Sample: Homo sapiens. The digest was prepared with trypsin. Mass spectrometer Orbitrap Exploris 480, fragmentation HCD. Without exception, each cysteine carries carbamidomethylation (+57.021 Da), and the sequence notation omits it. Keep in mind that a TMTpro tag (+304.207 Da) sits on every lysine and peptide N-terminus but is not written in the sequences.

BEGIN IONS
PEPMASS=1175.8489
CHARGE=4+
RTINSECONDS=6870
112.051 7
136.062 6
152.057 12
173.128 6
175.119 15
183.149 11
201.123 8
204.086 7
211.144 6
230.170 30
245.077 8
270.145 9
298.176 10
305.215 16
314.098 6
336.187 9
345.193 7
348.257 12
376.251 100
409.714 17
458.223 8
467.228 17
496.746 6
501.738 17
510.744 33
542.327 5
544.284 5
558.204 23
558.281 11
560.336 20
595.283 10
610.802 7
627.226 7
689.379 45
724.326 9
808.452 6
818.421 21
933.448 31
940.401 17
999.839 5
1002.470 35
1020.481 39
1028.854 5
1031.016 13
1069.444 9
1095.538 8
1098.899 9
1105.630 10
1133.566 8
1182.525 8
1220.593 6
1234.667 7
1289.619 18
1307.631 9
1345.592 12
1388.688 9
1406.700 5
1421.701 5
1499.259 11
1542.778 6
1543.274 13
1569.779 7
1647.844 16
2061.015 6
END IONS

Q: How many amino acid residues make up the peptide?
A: 32 residues.

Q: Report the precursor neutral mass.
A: The value is 4699.366 Da, the product of (m/z − 1.00728) and 4.

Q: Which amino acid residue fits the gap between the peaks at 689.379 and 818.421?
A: gap=129.042; residue=glutamate (E); residue mass=129.043

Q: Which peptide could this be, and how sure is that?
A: {"APSEEDSLSSVPISPYKDEPWKYLESEEYQER": 0.99}

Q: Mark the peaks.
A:
173.128,int(SL-CO)
175.119,y1
183.149,int(PI-CO)
201.123,int(SL)
211.144,int(PI)
245.077,int(ED)
298.176,int(PIS)
305.215,intact tag
348.257,a1
376.251,b1
542.327,b3-H2O
558.204,int(PSEED)
560.336,b3
595.283,y4
689.379,b4
724.326,y5
808.452,int(PYKD)
818.421,b5
933.448,b6
940.401,y7
999.839,y18(3+)
1002.470,b7-H2O
1020.481,b7
1028.854,y19(3+)
1031.016,y13(2+)
1069.444,y8
1095.538,y14(2+)
1098.899,y21(3+)
1133.566,b8
1182.525,y9
1220.593,b9
1289.619,b10-H2O
1307.631,b10
1345.592,y10
1388.688,b11-H2O
1406.700,b11
1499.259,y18(2+)
1542.778,y19(2+)
1543.274,y19(2+) isotope
1647.844,y21(2+)
2061.015,y13

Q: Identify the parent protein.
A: Small ribosomal subunit protein mS40 (MRPS18B, Q9Y676), residues 36 to 67.